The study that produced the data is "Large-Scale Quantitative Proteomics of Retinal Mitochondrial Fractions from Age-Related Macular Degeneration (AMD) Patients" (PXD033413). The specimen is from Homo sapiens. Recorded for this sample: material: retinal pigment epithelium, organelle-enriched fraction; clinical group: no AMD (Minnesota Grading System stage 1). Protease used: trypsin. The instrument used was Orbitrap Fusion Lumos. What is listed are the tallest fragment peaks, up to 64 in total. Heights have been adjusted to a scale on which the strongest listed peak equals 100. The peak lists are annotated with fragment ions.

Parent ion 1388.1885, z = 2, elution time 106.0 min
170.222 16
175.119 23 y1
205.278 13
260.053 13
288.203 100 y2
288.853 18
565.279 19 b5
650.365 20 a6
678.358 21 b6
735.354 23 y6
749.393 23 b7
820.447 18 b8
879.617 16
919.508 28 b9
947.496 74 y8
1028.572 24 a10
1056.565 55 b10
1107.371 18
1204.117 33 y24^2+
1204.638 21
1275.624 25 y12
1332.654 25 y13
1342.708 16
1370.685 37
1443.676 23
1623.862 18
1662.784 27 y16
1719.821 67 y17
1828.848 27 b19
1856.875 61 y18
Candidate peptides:
#1 C(pyrocam)PKPVIAAVHGGC(cam)IGGGVDLVTAC(cam)DIR (prob. 70%)
Precursor neutral mass: 2774.362 Da